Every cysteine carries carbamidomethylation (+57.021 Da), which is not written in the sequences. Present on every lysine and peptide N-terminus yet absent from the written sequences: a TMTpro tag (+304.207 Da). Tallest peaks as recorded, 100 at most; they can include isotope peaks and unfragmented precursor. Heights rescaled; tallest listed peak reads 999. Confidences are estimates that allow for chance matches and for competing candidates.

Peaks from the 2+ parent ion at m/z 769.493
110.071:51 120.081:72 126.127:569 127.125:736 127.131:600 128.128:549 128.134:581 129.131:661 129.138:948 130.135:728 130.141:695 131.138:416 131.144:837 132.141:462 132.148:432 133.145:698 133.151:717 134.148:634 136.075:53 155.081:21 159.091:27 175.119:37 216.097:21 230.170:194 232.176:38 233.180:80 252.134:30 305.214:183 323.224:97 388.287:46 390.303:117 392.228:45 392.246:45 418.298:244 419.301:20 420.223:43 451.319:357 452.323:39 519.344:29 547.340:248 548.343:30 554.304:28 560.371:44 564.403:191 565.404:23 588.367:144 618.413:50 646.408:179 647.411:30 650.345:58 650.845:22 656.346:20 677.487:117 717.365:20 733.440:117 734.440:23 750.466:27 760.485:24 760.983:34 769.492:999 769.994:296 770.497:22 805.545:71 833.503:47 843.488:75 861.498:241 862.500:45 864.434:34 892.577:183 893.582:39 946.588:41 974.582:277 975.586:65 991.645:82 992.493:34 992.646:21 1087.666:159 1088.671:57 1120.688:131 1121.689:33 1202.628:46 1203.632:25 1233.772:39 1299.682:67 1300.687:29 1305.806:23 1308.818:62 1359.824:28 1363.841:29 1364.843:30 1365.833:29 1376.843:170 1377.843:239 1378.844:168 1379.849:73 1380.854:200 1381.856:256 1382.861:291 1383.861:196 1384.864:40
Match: IEVSQLLK
Assignment confidence: probable
Other candidates: LEVSQILK (outside chance)
The sequence fits with Ile and with Leu.
Elemental formula: C58[13C]14H126N12[15N]4O19; Bonds covered: 7 of 7; Observed mass: 1536.971 Da; Order not fixed by the main ion series: none
Peak labels (first sequence): 126.127: tag reporter; 127.125: tag reporter; 127.131: tag reporter; 128.128: tag reporter; 128.134: tag reporter; 129.131: tag reporter; 129.138: tag reporter; 130.135: tag reporter; 130.141: tag reporter; 131.138: tag reporter; 131.144: tag reporter; 132.141: tag reporter; 132.148: tag reporter; 133.145: tag reporter; 133.151: tag reporter; 134.148: tag reporter; 216.097: int(SQ); 305.214: intact tag; 390.303: a1; 418.298: b1; 419.301: b1 13C; 451.319: y1; 452.323: y1 13C; 519.344: a2; 547.340: b2; 548.343: b2 13C; 564.403: y2; 565.404: y2 13C; 618.413: a3; 646.408: b3; 647.411: b3 13C; 677.487: y3; 733.440: b4; 734.440: b4 13C; 760.485: p-H2O^2; 760.983: p-NH3^2; 769.492: p^2; 769.994: p^2 13C; 770.497: p^2 13C2; 805.545: y4; 833.503: a5; 843.488: b5-H2O; 861.498: b5; 862.500: b5 13C; 892.577: y5; 893.582: y5 13C; 946.588: a6; 974.582: b6; 975.586: b6 13C; 991.645: y6; 992.646: y6 13C; 1087.666: b7; 1088.671: b7 13C; 1120.688: y7; 1121.689: y7 13C

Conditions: Sample species: Homo sapiens. Protein cleavage by trypsin. Acquisition: HCD on Orbitrap Exploris 480.